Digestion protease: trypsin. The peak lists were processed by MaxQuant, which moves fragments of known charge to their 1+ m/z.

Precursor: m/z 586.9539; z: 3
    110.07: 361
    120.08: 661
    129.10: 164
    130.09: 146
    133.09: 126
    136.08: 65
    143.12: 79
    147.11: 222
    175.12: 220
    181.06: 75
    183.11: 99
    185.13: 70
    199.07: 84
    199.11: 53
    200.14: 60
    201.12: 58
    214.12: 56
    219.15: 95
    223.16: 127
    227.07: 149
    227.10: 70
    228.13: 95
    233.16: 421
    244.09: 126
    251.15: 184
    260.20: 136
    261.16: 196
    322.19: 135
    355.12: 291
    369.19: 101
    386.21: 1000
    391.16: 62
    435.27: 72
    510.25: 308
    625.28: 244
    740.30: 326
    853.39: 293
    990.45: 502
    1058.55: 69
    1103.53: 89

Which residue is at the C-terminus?
The residue is arginine (R).

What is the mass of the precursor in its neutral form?
Computed: 1757.840 Da. Method: (m/z − 1.00728) × 3.

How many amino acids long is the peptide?
15 amino acid residues.

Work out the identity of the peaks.
175.12 y1, 510.25 y4, 625.28 y5, 740.30 y6, 853.39 y7, 990.45 y8, 1103.53 y9, 227.07 b2-H2O, 355.12 b3-H2O, 185.13 int IA, 200.14 int QV-CO, 223.16 int LH-CO, 228.13 int QV, 244.09 int DQ, 251.15 int LH, 322.19 int ALH, 435.27 int IALH, 110.07 imm. H, 120.08 imm. F

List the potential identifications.
1. EDQVIALHIDN[+0.9840]GFMR - 0.98